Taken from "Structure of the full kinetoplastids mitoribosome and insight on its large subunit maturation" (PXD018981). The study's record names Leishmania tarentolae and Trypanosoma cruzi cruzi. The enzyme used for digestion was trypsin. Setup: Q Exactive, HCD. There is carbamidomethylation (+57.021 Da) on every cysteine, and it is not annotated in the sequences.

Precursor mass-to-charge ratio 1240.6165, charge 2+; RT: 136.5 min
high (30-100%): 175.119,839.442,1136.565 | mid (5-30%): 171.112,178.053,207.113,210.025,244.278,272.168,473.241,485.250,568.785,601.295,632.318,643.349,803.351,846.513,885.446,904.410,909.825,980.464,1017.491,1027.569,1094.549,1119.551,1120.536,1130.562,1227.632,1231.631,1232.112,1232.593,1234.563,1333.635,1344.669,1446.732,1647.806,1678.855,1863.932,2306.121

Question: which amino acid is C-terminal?
R, arginine.

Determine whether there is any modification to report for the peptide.
No.

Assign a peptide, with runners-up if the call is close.
AVSSGAQSDTLLVDSFNRFFYR
Match probability: 0.99
Also possible: none close

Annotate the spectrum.
b2+ = 171.112, y1+ = 175.119, b6+ = 473.241, y3+ = 485.250, b7+ = 601.295, y4+ = 632.318, b9+ = 803.351, y13++ = 839.442, y6-NH3+ = 885.446, b10+ = 904.410, b11+ = 1017.491, y8-NH3+ = 1119.551, b12+ = 1130.562, y8+ = 1136.565, precursor-H2O++ = 1231.631, precursor-NH3++ = 1232.112, y9-NH3+ = 1234.563, y10-NH3+ = 1333.635, b14+ = 1344.669, y11-NH3+ = 1446.732, b21+ = 2306.121

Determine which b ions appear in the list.
b2, b6, b7, b9, b10, b11, b12, b14 and b21.